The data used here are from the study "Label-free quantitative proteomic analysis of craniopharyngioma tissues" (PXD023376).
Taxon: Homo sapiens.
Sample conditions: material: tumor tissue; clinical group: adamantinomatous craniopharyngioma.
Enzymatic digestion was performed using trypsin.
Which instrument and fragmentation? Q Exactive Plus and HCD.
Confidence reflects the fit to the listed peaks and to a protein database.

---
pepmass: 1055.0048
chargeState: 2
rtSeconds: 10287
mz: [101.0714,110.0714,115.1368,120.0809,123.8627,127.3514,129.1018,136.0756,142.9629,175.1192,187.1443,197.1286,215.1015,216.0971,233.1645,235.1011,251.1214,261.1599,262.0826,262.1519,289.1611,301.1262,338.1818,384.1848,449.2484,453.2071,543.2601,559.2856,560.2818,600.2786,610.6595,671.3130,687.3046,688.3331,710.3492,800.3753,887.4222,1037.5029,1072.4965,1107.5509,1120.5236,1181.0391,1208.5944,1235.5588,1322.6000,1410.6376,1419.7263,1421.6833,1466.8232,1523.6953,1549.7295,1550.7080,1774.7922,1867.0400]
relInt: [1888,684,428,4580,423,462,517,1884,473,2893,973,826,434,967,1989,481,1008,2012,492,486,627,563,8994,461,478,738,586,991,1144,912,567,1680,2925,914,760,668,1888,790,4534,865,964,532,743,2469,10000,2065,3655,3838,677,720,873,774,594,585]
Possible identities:
  FLGNQQVSYGQSLSFDYR, secure, 99%
Molecular formula: C95H137N25O30
Backbone bonds with an ion: 12 of 17
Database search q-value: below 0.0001
Taxon: Homo sapiens
Precursor neutral mass: 2107.995 Da
Stretches of unproven order: F1-L2, G3-Q5, G10-Q11, S12-L13
Peak assignments: 101.0714 = Q immonium, 120.0809 = F immonium, 136.0756 = Y immonium, 175.1192 = y1, 216.0971 = int. QS, 233.1645 = a2, 261.1599 = b2, 338.1818 = y2, 453.2071 = y3, 543.2601 = b5-NH3, 560.2818 = b5, 600.2786 = y4, 671.3130 = b6-NH3, 687.3046 = y5, 688.3331 = b6, 887.4222 = y7, 1037.5029 = b9, 1072.4965 = y9, 1235.5588 = y10, 1322.6000 = y11, 1421.6833 = y12, 1549.7295 = y13, 1774.7922 = y15-NH3